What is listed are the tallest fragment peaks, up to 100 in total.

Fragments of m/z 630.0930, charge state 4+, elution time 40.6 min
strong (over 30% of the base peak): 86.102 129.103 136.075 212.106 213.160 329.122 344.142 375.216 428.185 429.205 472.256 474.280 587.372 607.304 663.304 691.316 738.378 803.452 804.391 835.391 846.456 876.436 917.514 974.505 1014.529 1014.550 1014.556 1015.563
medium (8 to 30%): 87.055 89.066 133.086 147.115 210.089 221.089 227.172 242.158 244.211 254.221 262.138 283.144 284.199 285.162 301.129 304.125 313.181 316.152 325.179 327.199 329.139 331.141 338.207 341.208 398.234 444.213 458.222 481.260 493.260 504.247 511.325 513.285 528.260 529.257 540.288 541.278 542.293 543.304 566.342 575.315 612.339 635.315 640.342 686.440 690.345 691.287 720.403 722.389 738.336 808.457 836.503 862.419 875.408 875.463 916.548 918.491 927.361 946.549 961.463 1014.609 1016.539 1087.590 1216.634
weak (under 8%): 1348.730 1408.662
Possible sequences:
* GVIGLAPNLFYGTSIPAC[+57.0215]VIVLDK | 90%
Modified residues: carbamidomethylation on C18 | Elemental formula: C117H189N27O32S | Monoisotopic mass: 2516.3713 Da | Mass error: -11.3 ppm | Cleavages seen: 11 of 23 | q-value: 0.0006
Peak identities: imm N at 87.06, a_2 at 129.10, imm Y at 136.08, y_1 at 147.12, y_2 at 262.14, b_4 at 327.20, y_3 at 375.22, y_4 at 474.28, b_6 at 511.33, y_5 at 587.37, y_6 at 686.44, y_7 at 846.46, y_8 at 917.51, y_9 at 1014.56, y_20-NH3++ at 1087.59

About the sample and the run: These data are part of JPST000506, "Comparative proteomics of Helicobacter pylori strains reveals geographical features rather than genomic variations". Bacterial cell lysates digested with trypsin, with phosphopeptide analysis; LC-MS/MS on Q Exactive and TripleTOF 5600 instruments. Proteolytic enzyme: trypsin.